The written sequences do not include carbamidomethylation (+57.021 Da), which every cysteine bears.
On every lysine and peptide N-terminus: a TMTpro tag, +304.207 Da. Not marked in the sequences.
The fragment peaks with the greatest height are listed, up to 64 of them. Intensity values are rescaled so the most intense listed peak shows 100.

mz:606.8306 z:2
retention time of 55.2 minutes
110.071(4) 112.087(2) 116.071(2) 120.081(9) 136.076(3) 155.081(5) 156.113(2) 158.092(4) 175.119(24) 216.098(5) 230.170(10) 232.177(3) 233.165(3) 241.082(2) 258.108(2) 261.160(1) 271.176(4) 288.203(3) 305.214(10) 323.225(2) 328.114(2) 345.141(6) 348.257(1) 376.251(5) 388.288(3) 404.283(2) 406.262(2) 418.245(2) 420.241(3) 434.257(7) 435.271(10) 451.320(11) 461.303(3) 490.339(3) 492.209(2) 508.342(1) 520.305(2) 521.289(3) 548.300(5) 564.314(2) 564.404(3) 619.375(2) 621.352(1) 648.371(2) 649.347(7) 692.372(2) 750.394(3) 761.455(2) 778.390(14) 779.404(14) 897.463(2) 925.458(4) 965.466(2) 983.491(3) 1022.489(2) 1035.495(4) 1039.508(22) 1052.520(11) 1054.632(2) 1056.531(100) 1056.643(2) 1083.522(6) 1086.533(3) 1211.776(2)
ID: ESQEFLR, probability 99%
Formula: C47[13C]7H86N12[15N]2O17
Precursor mass error: -0.4 ppm
Matched intensity: 36%
Cleavages seen: 6 of 6
Protein match: Nestin (Nes, Q6P5H2)
Position in protein: 956-962
Species: Mus musculus
Observed mass: 1211.647 Da
Assignments: 112.087 = imm(R-NH3), 120.081 = imm(F), 158.092 = y1-NH3+, 175.119 = y1+, 271.176 = y2-NH3+, 288.203 = y2+, 305.214 = intact tag, 345.141 = int(SQE), 406.262 = a1+, 418.245 = y3-NH3+, 434.257 = b1+, 435.271 = y3+, 492.209 = int(SQEF), 521.289 = b2+, 564.314 = y4+, 621.352 = a3+, 649.347 = b3+, 692.372 = y5+, 750.394 = a4+, 778.390 = b4+, 779.404 = y6+, 897.463 = a5+, 925.458 = b5+

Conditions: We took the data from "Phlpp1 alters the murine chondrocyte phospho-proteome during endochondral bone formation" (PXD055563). The analysed material came from Mus musculus. Sample details: material: chondrocytes; extract: total protein (unenriched); fraction: 04. Cleaved with trypsin. The instrument was Orbitrap Fusion Lumos.